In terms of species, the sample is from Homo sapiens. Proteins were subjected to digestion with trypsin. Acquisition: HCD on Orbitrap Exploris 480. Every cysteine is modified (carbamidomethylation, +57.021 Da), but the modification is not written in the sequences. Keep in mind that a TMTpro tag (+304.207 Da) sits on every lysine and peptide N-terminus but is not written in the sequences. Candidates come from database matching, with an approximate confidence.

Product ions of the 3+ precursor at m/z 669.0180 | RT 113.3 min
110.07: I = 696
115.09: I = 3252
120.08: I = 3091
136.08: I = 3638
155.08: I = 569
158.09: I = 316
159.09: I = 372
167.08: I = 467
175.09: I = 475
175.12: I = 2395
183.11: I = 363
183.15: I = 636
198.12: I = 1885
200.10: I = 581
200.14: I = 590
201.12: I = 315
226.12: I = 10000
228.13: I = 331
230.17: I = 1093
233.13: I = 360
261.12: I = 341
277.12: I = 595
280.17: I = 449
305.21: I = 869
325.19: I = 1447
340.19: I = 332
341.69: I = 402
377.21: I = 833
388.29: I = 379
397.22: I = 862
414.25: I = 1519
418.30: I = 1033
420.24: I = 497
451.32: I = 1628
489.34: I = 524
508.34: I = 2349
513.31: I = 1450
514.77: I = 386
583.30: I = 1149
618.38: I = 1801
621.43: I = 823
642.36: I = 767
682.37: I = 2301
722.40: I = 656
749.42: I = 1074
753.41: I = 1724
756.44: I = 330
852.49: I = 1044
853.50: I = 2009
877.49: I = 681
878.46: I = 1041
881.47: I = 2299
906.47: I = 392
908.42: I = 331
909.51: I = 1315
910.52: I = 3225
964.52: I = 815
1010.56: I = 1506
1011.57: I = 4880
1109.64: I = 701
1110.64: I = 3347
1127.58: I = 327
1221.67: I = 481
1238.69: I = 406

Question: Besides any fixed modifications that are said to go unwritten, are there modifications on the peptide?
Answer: No, none.

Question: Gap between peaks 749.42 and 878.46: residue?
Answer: The observed gap, 129.04, agrees with the residue mass of glutamate (E), 129.04.

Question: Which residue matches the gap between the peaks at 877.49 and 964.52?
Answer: That is a gap of 87.03, so it matches serine (S) (residue mass 87.03).

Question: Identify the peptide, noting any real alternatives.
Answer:
- IAEMEYSGANSIFLR | 99%

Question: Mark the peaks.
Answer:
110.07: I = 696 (unassigned)
115.09: I = 3252 (unassigned)
120.08: I = 3091 (immonium F)
136.08: I = 3638 (immonium Y)
155.08: I = 569 (unassigned)
158.09: I = 316 (y1-NH3)
159.09: I = 372 (unassigned)
167.08: I = 467 (unassigned)
175.09: I = 475 (unassigned)
175.12: I = 2395 (y1)
183.11: I = 363 (unassigned)
183.15: I = 636 (unassigned)
198.12: I = 1885 (unassigned)
200.10: I = 581 (unassigned)
200.14: I = 590 (unassigned)
201.12: I = 315 (unassigned)
226.12: I = 10000 (unassigned)
228.13: I = 331 (unassigned)
230.17: I = 1093 (unassigned)
233.13: I = 360 (unassigned)
261.12: I = 341 (unassigned)
277.12: I = 595 (unassigned)
280.17: I = 449 (unassigned)
305.21: I = 869 (whole tag)
325.19: I = 1447 (unassigned)
340.19: I = 332 (unassigned)
341.69: I = 402 (unassigned)
377.21: I = 833 (unassigned)
388.29: I = 379 (unassigned)
397.22: I = 862 (unassigned)
414.25: I = 1519 (unassigned)
418.30: I = 1033 (b1)
420.24: I = 497 (unassigned)
451.32: I = 1628 (unassigned)
489.34: I = 524 (b2)
508.34: I = 2349 (unassigned)
513.31: I = 1450 (unassigned)
514.77: I = 386 (unassigned)
583.30: I = 1149 (unassigned)
618.38: I = 1801 (b3)
621.43: I = 823 (unassigned)
642.36: I = 767 (unassigned)
682.37: I = 2301 (unassigned)
722.40: I = 656 (unassigned)
749.42: I = 1074 (b4)
753.41: I = 1724 (unassigned)
756.44: I = 330 (unassigned)
852.49: I = 1044 (unassigned)
853.50: I = 2009 (unassigned)
877.49: I = 681 (y8)
878.46: I = 1041 (b5)
881.47: I = 2299 (unassigned)
906.47: I = 392 (unassigned)
908.42: I = 331 (unassigned)
909.51: I = 1315 (unassigned)
910.52: I = 3225 (unassigned)
964.52: I = 815 (y9)
1010.56: I = 1506 (unassigned)
1011.57: I = 4880 (unassigned)
1109.64: I = 701 (unassigned)
1110.64: I = 3347 (unassigned)
1127.58: I = 327 (y10)
1221.67: I = 481 (unassigned)
1238.69: I = 406 (unassigned)
Likely also present: DYVAQFEASALGK, 3+, precursor 669.71. Ions: 451.32 = y1 | 508.34 = y2 | 583.30 = b2 | 621.43 = y3 | 682.37 = b3 | 753.41 = b4 | 881.47 = b5